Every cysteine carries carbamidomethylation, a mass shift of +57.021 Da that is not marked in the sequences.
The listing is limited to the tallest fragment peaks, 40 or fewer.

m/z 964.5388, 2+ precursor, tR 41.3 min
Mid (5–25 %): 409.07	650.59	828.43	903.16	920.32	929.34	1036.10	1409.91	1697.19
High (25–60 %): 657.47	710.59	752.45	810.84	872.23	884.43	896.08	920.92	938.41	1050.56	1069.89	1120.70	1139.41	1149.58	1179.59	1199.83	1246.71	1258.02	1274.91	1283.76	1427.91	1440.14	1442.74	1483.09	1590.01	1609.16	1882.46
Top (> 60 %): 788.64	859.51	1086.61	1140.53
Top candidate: GKPFAEVINIAINDTLGR
Estimated probability: 90%
Alternative assignments: none
Elemental formula: C86H142N24O26
Precursor neutral mass: 1927.063 Da
Matched peaks: 788.64 y7, 859.51 y8, 872.23 y16++, 1069.89 b10, 1086.61 y10, 1140.53 b11, 1199.83 y11, 1409.91 y13-H2O, 1427.91 y13, 1483.09 b14, 1697.19 b16

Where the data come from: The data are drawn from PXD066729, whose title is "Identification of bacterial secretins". Sample details: organism: Myxococcus xanthus; strain: DK1622; material: cell envelope. For digestion, trypsin was used. Spectra were acquired by CID fragmentation; the instrument was LTQ Orbitrap Elite. Expect fragment mass errors of up to 0.5 m/z.